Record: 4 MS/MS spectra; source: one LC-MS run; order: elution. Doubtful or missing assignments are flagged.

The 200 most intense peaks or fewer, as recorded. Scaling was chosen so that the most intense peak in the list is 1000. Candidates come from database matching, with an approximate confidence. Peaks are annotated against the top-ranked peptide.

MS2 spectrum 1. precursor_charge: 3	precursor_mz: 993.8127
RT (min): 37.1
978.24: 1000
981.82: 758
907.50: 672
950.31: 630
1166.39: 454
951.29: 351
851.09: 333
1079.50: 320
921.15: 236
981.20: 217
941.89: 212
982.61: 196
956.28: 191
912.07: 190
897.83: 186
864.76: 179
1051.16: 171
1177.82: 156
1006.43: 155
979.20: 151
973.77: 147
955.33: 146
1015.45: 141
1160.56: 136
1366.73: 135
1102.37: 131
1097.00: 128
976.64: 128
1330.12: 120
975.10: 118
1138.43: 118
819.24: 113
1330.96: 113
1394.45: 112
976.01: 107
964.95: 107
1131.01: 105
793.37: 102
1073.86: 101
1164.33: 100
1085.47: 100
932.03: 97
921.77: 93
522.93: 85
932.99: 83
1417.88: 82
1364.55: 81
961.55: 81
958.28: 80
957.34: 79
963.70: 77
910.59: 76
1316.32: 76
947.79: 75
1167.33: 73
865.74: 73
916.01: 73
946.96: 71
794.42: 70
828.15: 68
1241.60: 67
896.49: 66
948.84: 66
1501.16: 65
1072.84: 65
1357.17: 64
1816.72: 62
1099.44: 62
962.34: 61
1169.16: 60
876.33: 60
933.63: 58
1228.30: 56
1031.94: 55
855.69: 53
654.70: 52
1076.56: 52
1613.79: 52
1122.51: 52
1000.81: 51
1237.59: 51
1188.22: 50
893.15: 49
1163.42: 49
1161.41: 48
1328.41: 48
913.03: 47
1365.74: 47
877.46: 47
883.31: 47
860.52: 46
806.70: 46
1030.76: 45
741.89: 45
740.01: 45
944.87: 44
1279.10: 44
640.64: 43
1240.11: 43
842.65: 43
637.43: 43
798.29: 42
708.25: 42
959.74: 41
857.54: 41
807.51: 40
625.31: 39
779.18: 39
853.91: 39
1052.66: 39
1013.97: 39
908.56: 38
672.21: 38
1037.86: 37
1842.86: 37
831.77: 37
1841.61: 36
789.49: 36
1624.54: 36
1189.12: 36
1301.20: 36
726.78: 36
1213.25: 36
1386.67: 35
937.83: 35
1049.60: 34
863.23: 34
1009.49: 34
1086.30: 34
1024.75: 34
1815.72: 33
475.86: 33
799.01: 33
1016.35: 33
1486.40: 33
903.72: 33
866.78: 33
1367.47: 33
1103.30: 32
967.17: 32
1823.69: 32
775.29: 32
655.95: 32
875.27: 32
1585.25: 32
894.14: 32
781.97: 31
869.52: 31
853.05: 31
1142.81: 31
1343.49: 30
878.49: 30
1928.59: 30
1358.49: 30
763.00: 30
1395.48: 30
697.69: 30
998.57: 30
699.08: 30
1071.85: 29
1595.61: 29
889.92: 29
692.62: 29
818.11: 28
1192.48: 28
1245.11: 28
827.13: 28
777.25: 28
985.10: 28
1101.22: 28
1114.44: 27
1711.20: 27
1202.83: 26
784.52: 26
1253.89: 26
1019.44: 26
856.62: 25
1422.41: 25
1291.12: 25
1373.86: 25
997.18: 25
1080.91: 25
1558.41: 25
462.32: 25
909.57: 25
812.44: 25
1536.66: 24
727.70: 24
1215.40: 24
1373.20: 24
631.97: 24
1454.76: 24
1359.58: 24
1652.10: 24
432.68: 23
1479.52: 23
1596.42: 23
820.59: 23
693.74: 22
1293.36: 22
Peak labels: none
Best candidate: none found

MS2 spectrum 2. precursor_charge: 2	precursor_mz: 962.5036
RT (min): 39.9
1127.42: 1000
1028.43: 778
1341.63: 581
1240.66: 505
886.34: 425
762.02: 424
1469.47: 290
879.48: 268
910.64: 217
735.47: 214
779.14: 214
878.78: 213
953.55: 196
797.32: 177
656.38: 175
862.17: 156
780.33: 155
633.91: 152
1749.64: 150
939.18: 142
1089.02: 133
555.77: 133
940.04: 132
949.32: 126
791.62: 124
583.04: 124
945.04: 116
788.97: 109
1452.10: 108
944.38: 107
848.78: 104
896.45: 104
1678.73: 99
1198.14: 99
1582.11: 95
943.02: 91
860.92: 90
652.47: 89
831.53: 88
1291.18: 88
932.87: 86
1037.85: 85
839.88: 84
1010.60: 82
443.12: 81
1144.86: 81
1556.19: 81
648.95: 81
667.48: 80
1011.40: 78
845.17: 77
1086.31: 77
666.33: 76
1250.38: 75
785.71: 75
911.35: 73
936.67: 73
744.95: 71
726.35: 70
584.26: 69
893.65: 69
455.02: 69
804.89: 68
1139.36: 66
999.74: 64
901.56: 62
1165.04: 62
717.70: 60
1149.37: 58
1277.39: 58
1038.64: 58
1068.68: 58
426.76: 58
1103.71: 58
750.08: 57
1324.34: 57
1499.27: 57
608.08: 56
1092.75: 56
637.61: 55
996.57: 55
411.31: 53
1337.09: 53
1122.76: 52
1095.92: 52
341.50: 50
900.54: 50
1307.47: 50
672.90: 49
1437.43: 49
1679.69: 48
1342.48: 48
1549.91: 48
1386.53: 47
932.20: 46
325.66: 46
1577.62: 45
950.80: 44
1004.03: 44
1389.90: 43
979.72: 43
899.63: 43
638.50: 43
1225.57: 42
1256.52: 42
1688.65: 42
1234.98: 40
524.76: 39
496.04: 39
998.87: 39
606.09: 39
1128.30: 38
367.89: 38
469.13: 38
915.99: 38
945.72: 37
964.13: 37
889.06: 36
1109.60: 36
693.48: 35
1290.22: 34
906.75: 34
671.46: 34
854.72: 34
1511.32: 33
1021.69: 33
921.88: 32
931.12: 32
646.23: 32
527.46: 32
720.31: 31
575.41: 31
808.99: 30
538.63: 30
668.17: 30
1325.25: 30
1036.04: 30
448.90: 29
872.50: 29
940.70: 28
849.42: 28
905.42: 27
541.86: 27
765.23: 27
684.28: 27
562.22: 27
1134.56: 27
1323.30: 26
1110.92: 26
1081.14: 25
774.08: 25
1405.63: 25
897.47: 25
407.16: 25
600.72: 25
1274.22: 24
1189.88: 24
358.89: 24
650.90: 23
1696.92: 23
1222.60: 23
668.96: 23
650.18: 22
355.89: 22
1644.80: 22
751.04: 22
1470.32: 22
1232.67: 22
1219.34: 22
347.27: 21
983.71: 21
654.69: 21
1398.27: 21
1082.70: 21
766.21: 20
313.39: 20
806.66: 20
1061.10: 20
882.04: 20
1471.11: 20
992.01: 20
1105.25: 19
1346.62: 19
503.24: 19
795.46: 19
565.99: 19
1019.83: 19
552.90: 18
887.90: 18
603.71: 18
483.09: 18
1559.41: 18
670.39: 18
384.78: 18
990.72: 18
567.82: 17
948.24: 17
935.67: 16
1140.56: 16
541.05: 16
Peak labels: 1127.42: y11, 1028.43: y10, 1341.63: y13, 1240.66: y12, 886.34: y8, 1469.47: y14, 879.48: b8-NH3, 735.47: y14²⁺, 953.55: prec-H2O²⁺, 797.32: b7, 656.38: y6 or a6, 1749.64: b17, 583.04: b5, 848.78: y16²⁺, 896.45: b8, 1678.73: b16, 839.88: b16²⁺ or y16-H2O²⁺, 667.48: b6-NH3, 666.33: b6-H2O, 1342.48: y13 isotope, 1577.62: b15, 1128.30: y11 isotope, 684.28: b6, 897.47: b8 isotope, 1222.60: y12-H2O, 1470.32: y14 isotope, 347.27: y3
Best candidate: NLNIQTIVAATES(+27.99)GHTAR
How sure: 0.50
Not ruled out: NLNIQTIVAATESGHT(+27.99)AR (prob. 0.35)
Too few site-determining ions to place the modification firmly.

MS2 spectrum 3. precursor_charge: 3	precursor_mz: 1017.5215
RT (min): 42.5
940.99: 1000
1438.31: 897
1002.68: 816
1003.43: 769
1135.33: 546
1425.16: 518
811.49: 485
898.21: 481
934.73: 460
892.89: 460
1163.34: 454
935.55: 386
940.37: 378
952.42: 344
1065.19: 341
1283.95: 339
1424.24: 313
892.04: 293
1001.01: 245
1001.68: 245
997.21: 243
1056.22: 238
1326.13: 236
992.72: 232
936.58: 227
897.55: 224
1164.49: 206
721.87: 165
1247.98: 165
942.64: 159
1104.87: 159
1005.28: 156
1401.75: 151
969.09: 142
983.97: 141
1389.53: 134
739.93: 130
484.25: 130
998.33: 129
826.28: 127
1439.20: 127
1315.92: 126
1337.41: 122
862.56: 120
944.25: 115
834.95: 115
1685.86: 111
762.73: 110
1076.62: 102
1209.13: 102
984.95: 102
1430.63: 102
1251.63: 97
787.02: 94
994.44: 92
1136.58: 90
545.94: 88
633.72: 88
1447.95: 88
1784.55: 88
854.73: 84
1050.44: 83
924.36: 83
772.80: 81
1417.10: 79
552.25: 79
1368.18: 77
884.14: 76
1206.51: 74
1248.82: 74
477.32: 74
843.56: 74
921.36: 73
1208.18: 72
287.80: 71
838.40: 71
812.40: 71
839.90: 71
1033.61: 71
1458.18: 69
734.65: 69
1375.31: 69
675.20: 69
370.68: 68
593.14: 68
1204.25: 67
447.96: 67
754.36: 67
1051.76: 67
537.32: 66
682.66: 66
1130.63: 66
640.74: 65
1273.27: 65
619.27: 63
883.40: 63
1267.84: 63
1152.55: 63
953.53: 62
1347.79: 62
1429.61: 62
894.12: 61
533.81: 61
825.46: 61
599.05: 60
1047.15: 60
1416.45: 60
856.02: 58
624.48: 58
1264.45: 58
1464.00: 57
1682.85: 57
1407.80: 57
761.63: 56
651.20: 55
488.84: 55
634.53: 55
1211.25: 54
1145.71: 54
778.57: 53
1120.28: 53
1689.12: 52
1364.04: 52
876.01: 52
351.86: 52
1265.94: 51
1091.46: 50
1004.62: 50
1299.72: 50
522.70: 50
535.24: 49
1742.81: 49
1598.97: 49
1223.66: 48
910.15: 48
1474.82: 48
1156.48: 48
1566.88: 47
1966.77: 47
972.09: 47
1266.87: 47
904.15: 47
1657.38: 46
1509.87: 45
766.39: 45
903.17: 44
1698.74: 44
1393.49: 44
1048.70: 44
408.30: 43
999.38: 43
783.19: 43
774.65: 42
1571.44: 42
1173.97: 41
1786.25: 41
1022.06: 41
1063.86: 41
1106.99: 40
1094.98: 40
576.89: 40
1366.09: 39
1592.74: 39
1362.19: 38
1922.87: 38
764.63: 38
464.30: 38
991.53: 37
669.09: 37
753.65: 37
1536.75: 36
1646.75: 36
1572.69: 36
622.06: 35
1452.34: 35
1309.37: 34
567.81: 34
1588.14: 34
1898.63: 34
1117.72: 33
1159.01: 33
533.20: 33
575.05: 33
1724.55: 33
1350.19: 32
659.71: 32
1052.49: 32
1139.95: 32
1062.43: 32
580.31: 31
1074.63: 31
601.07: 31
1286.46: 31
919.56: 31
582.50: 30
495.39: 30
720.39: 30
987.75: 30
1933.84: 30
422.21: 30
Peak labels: 1438.31: b24²⁺, 1135.33: y10-NH3 or a9, 811.49: y20³⁺, 892.89: b14²⁺, 1163.34: b9, 940.37: y23³⁺ or b15-H2O²⁺, 952.42: y8, 1065.19: y18²⁺ or y9, 1283.95: b21²⁺, 1326.13: b10, 992.72: b16²⁺, 897.55: y22³⁺, 1164.49: b9 isotope, 739.93: y13²⁺, 484.25: y4, 862.56: y15²⁺, 944.25: y16²⁺, 1784.55: b14, 1152.55: y10, 953.53: y8 isotope, 488.84: b4, 1571.44: b12
Best candidate: TEEEEFREIYNMNVISIPTNRPIVR with an M+1 precursor
How sure: 0.70
Not ruled out: TEEEEFREIYNMNVISIPTN(+0.98)RPIVR (prob. 0.15)

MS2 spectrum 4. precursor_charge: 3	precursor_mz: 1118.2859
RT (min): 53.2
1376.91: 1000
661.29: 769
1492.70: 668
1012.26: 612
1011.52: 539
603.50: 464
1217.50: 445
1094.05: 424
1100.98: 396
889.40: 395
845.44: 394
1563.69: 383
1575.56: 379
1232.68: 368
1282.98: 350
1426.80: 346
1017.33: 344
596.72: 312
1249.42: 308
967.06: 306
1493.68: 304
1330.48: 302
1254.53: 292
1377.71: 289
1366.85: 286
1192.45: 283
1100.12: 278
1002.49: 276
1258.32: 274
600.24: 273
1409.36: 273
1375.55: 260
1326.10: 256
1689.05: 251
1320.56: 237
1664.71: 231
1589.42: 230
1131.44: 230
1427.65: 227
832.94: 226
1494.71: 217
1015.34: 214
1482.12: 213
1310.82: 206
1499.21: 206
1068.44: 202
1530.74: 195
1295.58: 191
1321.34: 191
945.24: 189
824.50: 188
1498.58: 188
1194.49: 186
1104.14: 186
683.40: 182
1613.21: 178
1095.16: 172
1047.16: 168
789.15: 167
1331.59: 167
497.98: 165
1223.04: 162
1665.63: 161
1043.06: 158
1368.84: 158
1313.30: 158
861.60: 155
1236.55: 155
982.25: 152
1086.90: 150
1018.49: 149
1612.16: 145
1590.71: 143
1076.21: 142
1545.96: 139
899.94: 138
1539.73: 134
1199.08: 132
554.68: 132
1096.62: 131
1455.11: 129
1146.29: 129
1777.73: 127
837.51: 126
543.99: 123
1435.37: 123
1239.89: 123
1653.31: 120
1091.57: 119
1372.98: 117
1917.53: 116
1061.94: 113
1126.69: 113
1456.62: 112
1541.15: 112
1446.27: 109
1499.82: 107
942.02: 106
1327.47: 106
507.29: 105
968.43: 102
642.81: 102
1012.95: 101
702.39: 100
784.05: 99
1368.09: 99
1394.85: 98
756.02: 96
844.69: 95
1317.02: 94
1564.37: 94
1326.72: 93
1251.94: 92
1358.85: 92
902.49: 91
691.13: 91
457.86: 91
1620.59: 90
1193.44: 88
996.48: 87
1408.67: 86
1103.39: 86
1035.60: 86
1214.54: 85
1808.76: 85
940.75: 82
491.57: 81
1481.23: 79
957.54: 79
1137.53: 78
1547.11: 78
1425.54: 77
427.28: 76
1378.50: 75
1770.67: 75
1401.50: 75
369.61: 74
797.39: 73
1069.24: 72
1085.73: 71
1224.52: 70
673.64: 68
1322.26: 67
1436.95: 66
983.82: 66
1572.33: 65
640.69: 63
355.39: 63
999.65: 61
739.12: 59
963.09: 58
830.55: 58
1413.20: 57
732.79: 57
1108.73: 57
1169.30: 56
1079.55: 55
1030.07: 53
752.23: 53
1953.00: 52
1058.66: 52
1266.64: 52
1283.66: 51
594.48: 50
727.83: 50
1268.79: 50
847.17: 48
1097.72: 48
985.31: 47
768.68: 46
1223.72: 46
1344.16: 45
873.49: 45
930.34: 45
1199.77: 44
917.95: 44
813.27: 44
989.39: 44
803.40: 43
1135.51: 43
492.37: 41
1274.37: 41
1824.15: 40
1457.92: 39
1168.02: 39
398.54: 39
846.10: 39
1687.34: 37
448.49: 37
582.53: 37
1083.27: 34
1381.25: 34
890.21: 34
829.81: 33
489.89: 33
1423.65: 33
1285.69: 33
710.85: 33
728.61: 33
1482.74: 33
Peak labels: 1376.91: y26²⁺, 1492.70: y14, 1011.52: y19²⁺, 603.50: y5, 1217.50: b12, 889.40: b9 or y17²⁺, 845.44: y7, 1563.69: y15, 1232.68: y23²⁺, 1282.98: y24²⁺, 1017.33: b10, 596.72: y10²⁺, 1249.42: y11, 1493.68: y14 isotope, 1330.48: b13, 1192.45: y10, 600.24: b6, 1326.10: y25²⁺, 1320.56: y12, 1664.71: y16, 1589.42: b31²⁺, 832.94: y16²⁺, 1482.12: b29²⁺, 1310.82: b26²⁺, 1498.58: y29²⁺, 1331.59: b13 isotope, 1665.63: y16 isotope, 982.25: y8, 1018.49: b10 isotope, 1612.16: y31²⁺, 1777.73: y17, 844.69: b16²⁺, 1193.44: y10 isotope, 963.09: y18²⁺, 930.34: b18²⁺, 1168.02: y22²⁺
Best candidate: KDLSGVTSTQISLPFITAGDAGPLHLELTLTR with an M+1 precursor
How sure: 0.90
Not ruled out: KDLSGVTSTQ(+0.98)ISLPFITAGDAGPLHLELTLTR (prob. 0.10)
A deamidated peptide is hard to tell from a heavier isotope of the unmodified one.
Residues whose order the peaks leave open: D2-L3, S4-V6, I11-S12, G19-D20, P23-L24, L28-T29, L30-T31

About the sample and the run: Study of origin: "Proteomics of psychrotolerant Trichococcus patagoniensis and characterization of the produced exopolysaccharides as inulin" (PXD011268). This sample is of Trichococcus patagoniensis origin. The protein sample was treated with trypsin for digestion. Measured on LTQ Orbitrap (CID). Fragments were measured at unit resolution, so match them within 0.5 m/z.